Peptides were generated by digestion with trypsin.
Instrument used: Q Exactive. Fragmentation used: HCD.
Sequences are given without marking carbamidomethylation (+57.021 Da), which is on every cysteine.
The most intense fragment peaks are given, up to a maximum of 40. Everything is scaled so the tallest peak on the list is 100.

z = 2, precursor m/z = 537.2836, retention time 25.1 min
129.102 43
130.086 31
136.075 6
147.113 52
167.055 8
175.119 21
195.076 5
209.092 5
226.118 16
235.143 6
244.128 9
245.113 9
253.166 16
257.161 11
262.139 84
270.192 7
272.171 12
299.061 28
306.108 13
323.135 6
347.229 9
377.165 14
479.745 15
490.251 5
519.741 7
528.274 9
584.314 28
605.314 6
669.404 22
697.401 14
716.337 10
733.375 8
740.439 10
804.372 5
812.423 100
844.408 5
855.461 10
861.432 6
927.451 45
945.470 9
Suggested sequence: LREGQLDDK (prob. 99%)
Molecular formula: C44H76N14O17
Precursor mass error: +1.3 ppm
Observed mass: 1072.553 Da
Residues the ladder does not order: L1-R2, E3-Q5
Peak annotations:
147.113,y1+
262.139,y2+
377.165,y3+
490.251,y4+
804.372,y7+
270.192,b2+
584.314,b5+
697.401,b6+
812.423,b7+
927.451,b8+
129.102,y1-H2O+
130.086,y1-NH3+
244.128,y2-H2O+
245.113,y2-NH3+
253.166,b2-NH3+
669.404,a6+
528.274,p-H2O++